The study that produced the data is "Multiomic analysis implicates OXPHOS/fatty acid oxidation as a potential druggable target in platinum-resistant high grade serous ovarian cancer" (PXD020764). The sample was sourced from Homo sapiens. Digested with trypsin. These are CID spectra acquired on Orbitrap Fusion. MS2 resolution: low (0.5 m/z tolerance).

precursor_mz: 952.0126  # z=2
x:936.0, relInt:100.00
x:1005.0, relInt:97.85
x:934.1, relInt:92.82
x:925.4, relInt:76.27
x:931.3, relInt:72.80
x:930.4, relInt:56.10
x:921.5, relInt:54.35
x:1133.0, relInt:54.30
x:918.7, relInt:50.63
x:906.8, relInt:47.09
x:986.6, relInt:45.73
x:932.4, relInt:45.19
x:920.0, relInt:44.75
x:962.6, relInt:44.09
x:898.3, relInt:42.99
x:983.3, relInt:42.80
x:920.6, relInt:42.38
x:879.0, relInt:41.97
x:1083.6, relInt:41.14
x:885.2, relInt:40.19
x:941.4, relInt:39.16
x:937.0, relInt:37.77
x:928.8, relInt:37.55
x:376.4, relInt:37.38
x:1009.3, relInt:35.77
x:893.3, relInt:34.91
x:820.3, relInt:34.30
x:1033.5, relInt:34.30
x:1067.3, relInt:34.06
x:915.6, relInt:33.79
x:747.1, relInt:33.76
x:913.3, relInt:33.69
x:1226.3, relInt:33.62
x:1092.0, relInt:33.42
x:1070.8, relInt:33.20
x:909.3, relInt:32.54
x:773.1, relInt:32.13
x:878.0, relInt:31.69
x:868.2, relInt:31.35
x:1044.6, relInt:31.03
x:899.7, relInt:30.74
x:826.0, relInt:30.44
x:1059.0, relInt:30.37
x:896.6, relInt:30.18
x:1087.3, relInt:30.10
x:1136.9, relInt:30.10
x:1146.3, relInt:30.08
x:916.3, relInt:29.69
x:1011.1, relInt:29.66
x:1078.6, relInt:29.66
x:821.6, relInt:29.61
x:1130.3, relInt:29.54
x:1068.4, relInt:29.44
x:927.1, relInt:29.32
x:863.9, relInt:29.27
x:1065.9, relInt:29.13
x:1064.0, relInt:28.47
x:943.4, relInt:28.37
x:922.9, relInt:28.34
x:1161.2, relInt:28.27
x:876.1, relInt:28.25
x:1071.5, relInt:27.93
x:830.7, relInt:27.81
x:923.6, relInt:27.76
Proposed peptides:
- (+229.16)-ELSNFYFSIIK(+42.01)DR, probability 0.90
Elemental formula: C86[13C]4H136N19[15N]O25; Protein: Isoleucine--tRNA ligase, mitochondrial (IARS2, Q9NSE4); Residues: 793-805; Species: Homo sapiens; Precursor neutral mass: 1902.011 Da; Order not shown by the fragments: E1-F5, F7-R13
Matched peaks:
- y7, 920.6
- y8, 1083.6
- b5, 820.3
- prec-H2O^2, 943.4